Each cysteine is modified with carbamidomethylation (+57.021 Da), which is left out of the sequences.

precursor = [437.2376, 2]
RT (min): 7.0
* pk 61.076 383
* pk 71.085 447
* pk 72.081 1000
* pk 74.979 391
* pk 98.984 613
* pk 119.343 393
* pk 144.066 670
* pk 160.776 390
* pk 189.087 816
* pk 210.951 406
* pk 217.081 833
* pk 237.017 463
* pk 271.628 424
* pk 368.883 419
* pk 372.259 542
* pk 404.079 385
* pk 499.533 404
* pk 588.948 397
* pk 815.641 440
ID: DTVGEPKK
Reliability: probable, 90%
Modifications: none | Chemical formula: C37H64N10O14 | Theoretical neutral mass: 872.4603 Da | Explained intensity: 33% | Bonds covered: 2 of 7 | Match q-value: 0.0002 | Measured neutral mass: 872.461 Da
Ion assignments: 72.081 imm V | 189.087 a(2) | 217.081 b(2) | 372.259 y(3)

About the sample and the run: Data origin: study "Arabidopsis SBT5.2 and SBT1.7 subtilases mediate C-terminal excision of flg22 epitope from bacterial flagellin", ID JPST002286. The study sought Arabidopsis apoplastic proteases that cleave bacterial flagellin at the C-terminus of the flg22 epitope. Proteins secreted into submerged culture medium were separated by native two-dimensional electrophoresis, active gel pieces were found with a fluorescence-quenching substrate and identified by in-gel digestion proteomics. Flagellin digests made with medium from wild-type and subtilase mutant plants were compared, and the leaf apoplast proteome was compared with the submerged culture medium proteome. Experimental condition: organism: Arabidopsis thaliana; strain: Columbia; material: native 2D gel piece of submerged culture medium; genotype: wild type; medium: B5 liquid medium with 1% sucrose; extract: in-gel Lys-C/trypsin digest. Proteolysis was carried out with trypsin. Recorded with HCD fragmentation (instrument: Q Exactive).